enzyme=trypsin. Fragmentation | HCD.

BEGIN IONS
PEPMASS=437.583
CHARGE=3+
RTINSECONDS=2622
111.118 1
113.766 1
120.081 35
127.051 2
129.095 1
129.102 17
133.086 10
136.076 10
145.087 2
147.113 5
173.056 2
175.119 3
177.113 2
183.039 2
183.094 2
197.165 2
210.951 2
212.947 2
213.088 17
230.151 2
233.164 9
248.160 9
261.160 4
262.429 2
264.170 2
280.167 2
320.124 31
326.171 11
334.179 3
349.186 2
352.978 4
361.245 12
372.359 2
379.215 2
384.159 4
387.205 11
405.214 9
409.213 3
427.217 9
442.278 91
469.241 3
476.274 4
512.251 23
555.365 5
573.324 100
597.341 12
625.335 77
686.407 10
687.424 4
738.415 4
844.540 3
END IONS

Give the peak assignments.
129.102: y1-H2O | 136.076: Y immonium | 147.113: y1 | 213.088: int(PD) | 230.151: y2-H2O | 248.160: y2 | 264.170: a2 | 326.171: int(LPD) | 334.179: int(GYI) | 349.186: b3 | 361.245: y3 | 384.159: int(YGY) | 427.217: int(PDIT) | 476.274: y4 | 512.251: b4 | 573.324: y5 | 597.341: a5 | 625.335: b5 | 686.407: y6 | 738.415: b6

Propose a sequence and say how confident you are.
{"KYGYILPDITK": "very strong"}

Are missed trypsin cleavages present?
1, namely after K1.